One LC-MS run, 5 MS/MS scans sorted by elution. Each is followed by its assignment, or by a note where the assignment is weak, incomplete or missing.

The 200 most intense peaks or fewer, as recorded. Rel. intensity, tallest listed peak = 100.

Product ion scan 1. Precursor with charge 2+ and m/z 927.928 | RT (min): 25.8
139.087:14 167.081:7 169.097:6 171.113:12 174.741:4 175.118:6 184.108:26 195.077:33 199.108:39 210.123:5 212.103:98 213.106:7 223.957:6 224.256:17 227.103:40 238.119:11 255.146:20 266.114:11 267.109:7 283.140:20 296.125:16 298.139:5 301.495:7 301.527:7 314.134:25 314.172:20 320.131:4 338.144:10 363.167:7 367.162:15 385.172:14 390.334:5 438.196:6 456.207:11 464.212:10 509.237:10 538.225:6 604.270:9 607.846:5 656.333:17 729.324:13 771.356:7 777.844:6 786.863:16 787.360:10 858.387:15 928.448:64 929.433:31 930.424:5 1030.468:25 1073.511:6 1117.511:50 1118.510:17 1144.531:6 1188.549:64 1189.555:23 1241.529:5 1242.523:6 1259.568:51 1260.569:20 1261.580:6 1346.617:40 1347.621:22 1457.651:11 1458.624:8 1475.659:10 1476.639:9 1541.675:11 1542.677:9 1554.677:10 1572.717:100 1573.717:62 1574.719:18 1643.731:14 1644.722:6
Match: [Carbamidomethyl]-GPAPESAASTASDRGEPTP
Confidence: 60%
Alternatives: none close
Neutral mass: 1853.841 Da
Ions assigned: y3 at 314.172, y6 at 656.333, y7 at 771.356, y8 at 858.387, y10 at 1030.468, y11 at 1117.511, y12 at 1188.549, y13 at 1259.568, y14 at 1346.617, y15 at 1475.659, y16 at 1572.717, y16 2+ at 786.863, y17 at 1643.731, b2 at 212.103, b3 at 283.140, b5 at 509.237, b16 at 1541.675, y2-H2O at 199.108, y9-H2O 2+ at 456.207, y15-H2O at 1457.651, y15-NH3 at 1458.624, y15-H2O 2+ at 729.324, y16-H2O at 1554.677, y16-H2O 2+ at 777.844, a2 at 184.108, a3 at 255.146, PA internal at 169.097, PE internal at 227.103, PES-H2O internal at 296.125, APE internal at 298.139, PES internal at 314.134, APES internal at 385.172, b2 isotope at 213.106, y16 2+ isotope at 787.360, y11 isotope at 1118.510, y12 isotope at 1189.555, y13 isotope at 1260.569, y13 2nd isotope at 1261.580, y14 isotope at 1347.621, b16 isotope at 1542.677, y16 isotope at 1573.717, y16 2nd isotope at 1574.719, y17 isotope at 1644.722

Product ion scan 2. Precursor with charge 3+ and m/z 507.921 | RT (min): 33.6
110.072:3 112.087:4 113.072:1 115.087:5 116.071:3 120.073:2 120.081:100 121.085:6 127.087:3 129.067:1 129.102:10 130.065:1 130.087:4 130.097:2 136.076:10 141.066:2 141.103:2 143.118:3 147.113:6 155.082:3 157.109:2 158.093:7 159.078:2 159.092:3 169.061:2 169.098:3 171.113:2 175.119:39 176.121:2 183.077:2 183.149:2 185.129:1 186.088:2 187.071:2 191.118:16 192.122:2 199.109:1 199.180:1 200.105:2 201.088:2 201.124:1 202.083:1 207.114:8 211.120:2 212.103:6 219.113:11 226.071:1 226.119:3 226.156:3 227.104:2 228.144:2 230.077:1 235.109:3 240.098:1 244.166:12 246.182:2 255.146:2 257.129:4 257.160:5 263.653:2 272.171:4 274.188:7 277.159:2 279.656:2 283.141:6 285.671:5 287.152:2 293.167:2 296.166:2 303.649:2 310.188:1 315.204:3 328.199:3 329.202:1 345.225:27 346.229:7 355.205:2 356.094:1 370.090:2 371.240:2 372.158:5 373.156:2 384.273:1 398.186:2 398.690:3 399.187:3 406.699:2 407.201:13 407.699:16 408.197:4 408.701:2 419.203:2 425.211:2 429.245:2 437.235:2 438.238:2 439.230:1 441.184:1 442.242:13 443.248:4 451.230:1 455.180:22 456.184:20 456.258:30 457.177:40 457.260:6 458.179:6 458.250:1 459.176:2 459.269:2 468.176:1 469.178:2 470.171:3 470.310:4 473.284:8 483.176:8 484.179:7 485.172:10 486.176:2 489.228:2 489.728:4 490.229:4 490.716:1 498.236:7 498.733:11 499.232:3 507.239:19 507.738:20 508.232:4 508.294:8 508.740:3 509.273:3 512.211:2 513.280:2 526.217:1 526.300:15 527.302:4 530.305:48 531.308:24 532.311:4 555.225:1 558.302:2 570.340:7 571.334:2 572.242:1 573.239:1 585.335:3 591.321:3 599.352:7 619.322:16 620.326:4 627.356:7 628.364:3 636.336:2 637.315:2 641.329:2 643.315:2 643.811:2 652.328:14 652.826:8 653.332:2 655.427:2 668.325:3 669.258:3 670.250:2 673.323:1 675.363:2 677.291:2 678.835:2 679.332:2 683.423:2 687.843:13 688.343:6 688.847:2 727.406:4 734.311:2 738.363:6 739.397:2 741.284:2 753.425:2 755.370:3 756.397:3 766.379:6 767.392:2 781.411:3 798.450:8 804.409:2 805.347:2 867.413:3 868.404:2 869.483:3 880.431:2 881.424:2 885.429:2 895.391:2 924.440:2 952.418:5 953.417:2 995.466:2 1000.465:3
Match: ARIDYFNDPNAPK picked at isotope +1
Confidence: 99%
Alternatives: none close
Elemental formula: C68H101N19O21 | Species: Streptomyces peucetius | Neutral mass: 1520.741 Da (M+1 peak)
Ions assigned: y1 at 147.113, y2 at 244.166, y3 at 315.204, y4 at 429.245, y5 at 526.300, y5 2+ at 263.653, y6 at 641.329, y7 at 755.370, b2 at 228.144, b4 at 456.258, b5 at 619.322, b7 at 880.431, b8 at 995.466, b8 2+ at 498.236, y1-H2O at 129.102, y1-NH3 at 130.087, y2-H2O at 226.156, b2-NH3 at 211.120, b4-NH3 at 439.230, b8-H2O 2+ at 489.228, PNA internal at 283.141, R-NH3 immonium at 112.087, F immonium at 120.081, Y immonium at 136.076, F immonium isotope at 121.085, b4 isotope at 457.260, b8-H2O 2+ isotope at 489.728, b8-H2O 2+ 2nd isotope at 490.229, b8 2+ isotope at 498.733, b8 2+ 2nd isotope at 499.232, y5 isotope at 527.302, b5 isotope at 620.326

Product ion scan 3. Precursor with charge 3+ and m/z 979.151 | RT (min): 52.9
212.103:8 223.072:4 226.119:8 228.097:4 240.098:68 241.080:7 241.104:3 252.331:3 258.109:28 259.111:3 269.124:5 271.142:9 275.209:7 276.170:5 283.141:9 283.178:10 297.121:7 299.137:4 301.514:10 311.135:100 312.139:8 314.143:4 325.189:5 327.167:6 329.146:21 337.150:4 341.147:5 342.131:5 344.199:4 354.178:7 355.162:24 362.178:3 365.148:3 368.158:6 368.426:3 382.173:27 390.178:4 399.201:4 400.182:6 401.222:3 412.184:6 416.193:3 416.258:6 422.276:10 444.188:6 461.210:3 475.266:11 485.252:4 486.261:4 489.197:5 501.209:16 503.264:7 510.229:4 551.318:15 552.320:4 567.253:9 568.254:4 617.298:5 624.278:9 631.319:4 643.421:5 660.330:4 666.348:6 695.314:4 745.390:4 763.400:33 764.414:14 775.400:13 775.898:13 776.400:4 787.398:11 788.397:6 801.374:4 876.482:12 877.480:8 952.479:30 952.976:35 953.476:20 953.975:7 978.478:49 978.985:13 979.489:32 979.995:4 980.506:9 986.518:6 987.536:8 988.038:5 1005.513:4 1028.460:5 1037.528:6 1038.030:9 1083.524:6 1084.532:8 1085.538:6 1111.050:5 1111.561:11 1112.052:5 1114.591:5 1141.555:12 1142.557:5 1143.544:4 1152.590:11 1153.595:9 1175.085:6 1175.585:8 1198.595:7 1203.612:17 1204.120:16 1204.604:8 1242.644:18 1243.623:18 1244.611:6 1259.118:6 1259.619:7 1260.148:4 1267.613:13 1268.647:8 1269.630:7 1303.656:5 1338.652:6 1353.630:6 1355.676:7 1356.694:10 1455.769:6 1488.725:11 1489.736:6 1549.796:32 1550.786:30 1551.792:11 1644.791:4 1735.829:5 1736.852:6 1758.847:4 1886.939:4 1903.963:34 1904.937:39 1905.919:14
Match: EQAAQGGAFGLPAGEPGKDFELPDEFKK picked at isotope +2
Confidence: 99%
Alternatives: none close
Elemental formula: C132H197N33O43 | Species: Streptomyces peucetius | Neutral mass: 2934.431 Da (M+2 peak)
Ions assigned: y2 at 275.209, y3 at 422.276, y4 at 551.318, y5 at 666.348, y6 at 763.400, y7 at 876.482, y8 at 1005.513, y8 2+ at 503.264, y9 at 1152.590, y10 at 1267.613, y13 at 1549.796, y13 2+ at 775.400, y15 at 1735.829, y17 at 1903.963, y17 2+ at 952.479, y19 2+ at 1037.528, y20 2+ at 1111.050, y22 2+ at 1175.085, y23 2+ at 1203.612, y26 2+ at 1338.652, b2 at 258.109, b3 at 329.146, b4 at 400.182, b13 at 1198.595, y6-H2O at 745.390, y17-NH3 at 1886.939, y24-NH3 2+ at 1259.118, b2-H2O at 240.098, b2-NH3 at 241.080, b3-H2O at 311.135, b4-H2O at 382.173, b5-H2O at 510.229, b6-H2O at 567.253, b7-H2O at 624.278, b8-H2O at 695.314, precursor 3+ at 978.478, PAG internal at 226.119, QAA internal at 271.142, FK internal at 276.170, PGK internal at 283.178, GEPG internal at 341.147, PDE internal at 342.131, PAGE internal at 355.162, QAAQ internal at 399.201, PDEF internal at 489.197, b2-H2O isotope at 241.104, b2 isotope at 259.111, b3-H2O isotope at 312.139, y4 isotope at 552.320, b6-H2O isotope at 568.254, y13 2+ isotope at 775.898, y13 2+ 2nd isotope at 776.400, y7 isotope at 877.480, y17 2+ isotope at 952.976, y17 2+ 2nd isotope at 953.476, y17 2+ 3rd isotope at 953.975, y19 2+ isotope at 1038.030, y20 2+ isotope at 1111.561, y9 isotope at 1153.595, y22 2+ isotope at 1175.585, y23 2+ isotope at 1204.120, y24-NH3 2+ isotope at 1259.619, y13 isotope at 1550.786, y13 2nd isotope at 1551.792

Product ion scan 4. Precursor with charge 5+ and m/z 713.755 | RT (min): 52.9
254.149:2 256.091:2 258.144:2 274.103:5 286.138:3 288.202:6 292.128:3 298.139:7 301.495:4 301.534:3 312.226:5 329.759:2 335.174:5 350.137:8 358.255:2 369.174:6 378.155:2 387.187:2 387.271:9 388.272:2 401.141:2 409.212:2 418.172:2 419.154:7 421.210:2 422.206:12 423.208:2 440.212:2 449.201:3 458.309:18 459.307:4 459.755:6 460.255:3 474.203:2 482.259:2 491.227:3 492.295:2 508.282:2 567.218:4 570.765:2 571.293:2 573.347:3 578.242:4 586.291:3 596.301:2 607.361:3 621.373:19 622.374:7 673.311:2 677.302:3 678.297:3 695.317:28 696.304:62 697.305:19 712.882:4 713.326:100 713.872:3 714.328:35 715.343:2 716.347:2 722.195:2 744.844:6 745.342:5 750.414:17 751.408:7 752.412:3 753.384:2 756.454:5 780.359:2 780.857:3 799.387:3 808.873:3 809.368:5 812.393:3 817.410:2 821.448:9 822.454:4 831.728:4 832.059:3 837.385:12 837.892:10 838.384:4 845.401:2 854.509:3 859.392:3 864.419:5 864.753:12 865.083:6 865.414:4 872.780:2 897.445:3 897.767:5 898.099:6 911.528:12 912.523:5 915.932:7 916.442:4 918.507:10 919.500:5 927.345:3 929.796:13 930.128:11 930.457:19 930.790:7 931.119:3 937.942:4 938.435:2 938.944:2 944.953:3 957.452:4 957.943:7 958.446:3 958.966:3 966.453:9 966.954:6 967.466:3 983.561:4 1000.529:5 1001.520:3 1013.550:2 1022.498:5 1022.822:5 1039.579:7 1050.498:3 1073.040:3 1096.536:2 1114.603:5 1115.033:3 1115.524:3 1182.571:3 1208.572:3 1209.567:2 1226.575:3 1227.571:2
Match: GVETLGGYPVVVRPSFTMGGAGSGFAHDEDELRR picked at isotope +1
Confidence: 90%
Alternatives: none close
Elemental formula: C155H239N45O50S | Species: Streptomyces peucetius | Neutral mass: 3563.739 Da (M+1 peak)
Ions assigned: y4 at 573.347, y6 at 817.410, y6 2+ at 409.212, y9 2+ at 570.765, y13 2+ at 744.844, y14 2+ at 780.359, y15 2+ at 808.873, y16 2+ at 837.385, y24 3+ at 864.419, y25 3+ at 897.445, y26 3+ at 929.796, b3 at 286.138, b4 at 387.187, b4-H2O at 369.174, b5-H2O at 482.259, b7-H2O at 596.301, b16-NH3 2+ at 821.448, a3 at 258.144, y13 2+ isotope at 745.342, y14 2+ isotope at 780.857, y16 2+ isotope at 837.892, y24 3+ isotope at 864.753, y24 3+ 2nd isotope at 865.083, y24 3+ 3rd isotope at 865.414, y26 3+ isotope at 930.128, y26 3+ 2nd isotope at 930.457, y26 3+ 3rd isotope at 930.790

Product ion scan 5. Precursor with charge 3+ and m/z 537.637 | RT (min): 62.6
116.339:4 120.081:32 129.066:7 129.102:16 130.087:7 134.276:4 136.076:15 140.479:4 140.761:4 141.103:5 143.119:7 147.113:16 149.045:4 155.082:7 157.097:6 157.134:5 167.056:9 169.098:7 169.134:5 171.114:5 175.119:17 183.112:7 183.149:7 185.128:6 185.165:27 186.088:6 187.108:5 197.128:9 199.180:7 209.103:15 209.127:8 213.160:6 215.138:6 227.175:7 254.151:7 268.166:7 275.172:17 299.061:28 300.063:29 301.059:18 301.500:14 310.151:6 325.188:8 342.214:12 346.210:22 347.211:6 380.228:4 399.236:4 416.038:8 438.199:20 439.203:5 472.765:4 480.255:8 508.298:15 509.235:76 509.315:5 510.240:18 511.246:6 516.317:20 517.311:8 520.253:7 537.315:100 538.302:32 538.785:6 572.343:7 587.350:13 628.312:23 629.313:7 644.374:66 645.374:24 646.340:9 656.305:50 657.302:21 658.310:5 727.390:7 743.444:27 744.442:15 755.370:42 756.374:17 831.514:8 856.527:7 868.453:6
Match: PAHNAYVIVGAGLAGAK picked at isotope +2
Confidence: 99%
Alternatives: none close
Elemental formula: C73H117N21O20 | Species: Streptomyces peucetius | Neutral mass: 1609.889 Da (M+2 peak)
Ions assigned: y1 at 147.113, y3 at 275.172, y4 at 346.210, y6 at 516.317, y7 at 587.350, y8 at 644.374, y9 at 743.444, y10 at 856.527, b2 at 169.098, y1-H2O at 129.102, y1-NH3 at 130.087, a2 at 141.103, GAG internal at 186.088, Y immonium at 136.076, y4 isotope at 347.211, y8 isotope at 645.374, y9 isotope at 744.442

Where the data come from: The sample material stems from Streptomyces peucetius subsp. caesius. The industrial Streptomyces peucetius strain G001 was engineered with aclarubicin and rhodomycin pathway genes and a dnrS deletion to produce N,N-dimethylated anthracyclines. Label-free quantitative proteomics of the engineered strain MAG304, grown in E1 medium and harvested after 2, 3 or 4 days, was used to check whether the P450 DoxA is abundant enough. Proteins were digested with trypsin. Tandem mass spectra were obtained on Q Exactive HF by means of HCD fragmentation.